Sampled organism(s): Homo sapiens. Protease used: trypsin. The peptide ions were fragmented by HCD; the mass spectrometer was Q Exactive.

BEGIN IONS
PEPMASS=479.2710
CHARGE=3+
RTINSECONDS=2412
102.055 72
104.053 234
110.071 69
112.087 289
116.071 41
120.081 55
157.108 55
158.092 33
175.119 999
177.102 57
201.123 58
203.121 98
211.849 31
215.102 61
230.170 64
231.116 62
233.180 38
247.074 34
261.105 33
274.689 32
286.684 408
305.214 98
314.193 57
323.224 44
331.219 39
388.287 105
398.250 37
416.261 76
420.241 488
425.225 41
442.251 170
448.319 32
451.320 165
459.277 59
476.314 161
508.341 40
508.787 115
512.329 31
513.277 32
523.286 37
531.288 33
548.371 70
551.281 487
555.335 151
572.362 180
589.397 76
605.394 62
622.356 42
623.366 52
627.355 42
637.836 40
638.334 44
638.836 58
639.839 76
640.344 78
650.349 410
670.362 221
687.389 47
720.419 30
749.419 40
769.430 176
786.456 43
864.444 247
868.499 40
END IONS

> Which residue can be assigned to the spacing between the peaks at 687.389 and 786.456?
Observed 99.067, residue mass 99.068, matched to valine (V).

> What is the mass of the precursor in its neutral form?
The calculation (m/z − 1.00728) × 3 returns 1434.791 Da.

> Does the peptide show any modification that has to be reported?
Yes, it has a TMTpro tag on the N-terminus.

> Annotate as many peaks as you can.
175.12 y1 +R, 331.22 y2 +R, 459.28 y3 +Q, 572.36 y4 +I, 286.68 y4^2+, 687.39 y5 +D, 786.46 y6 +V, 508.79 y8^2+ +MV, 420.24 b1 +(tmtpro)-D, 551.28 b2 +M, 650.35 b3 +V, 749.42 b4 +V, 864.44 b5 +D, 157.11 y1-H2O, 158.09 y1-NH3, 314.19 y2-NH3, 442.25 y3-NH3, 555.34 y4-NH3, 670.36 y5-NH3, 769.43 y6-NH3, 868.50 y7-NH3, 523.29 a2, 622.36 a3, 203.12 internal MV-CO, 215.10 internal VD, 231.12 internal MV, 398.25 internal IQR, 513.28 internal DIQR, 104.05 immonium M, 112.09 immonium R-NH3, 305.21 cleaved tag

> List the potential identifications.
(tmtpro)-DMVVDIQRR
Probability: 0.99
Could also be: nothing close